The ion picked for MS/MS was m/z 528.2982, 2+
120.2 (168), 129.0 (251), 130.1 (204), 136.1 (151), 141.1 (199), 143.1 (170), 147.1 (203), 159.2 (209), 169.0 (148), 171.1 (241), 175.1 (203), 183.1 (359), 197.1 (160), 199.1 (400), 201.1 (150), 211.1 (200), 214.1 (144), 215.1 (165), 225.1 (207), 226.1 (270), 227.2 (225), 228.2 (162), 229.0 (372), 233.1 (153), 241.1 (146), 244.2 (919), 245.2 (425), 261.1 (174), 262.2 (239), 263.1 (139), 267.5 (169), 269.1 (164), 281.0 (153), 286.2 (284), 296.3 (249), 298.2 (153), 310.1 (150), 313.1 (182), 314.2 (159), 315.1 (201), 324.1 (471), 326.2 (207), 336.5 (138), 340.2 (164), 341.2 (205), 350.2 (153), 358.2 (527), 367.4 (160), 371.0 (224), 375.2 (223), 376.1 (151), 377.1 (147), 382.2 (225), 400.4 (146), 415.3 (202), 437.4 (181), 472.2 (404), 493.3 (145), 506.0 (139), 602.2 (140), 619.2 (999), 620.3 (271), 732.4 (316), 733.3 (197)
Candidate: (-nh3)-QVLLFNNPK (firm)
Modified residues: ammonia loss on the N-terminus | Elemental formula: C50H78N12O13 | Calculated monoisotopic mass: 1054.5811 Da | Matched intensity: 37% | From protein: Phosphatidylinositide phosphatase SAC2 (Inpp5f, Q8CDA1) | Position in protein: 394-402 | Taxon: Mus musculus | Measured neutral mass: 1054.582 Da | Order taken from the database: Q1-V2
Matched peaks: 129.0 (y1-H2O+), 147.1 (y1+), 183.1 (a2+), 211.1 (b2+), 226.1 (y2-H2O+), 244.2 (y2+), 310.1 (y5++), 324.1 (b3+), 341.2 (y3-NH3+), 358.2 (y3+), 472.2 (y4+), 619.2 (y5+), 620.3 (y5+ isotope), 732.4 (y6+)

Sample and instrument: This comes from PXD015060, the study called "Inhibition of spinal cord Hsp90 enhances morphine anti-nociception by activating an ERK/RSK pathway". Organism of origin: Mus musculus. Recorded for this sample: material: spinal cord lysate; extract: SDS-PAGE gel slice, in-gel trypsin digest. Measured on Orbitrap Fusion Lumos. The fragment scans are low resolution (about ±0.5 m/z).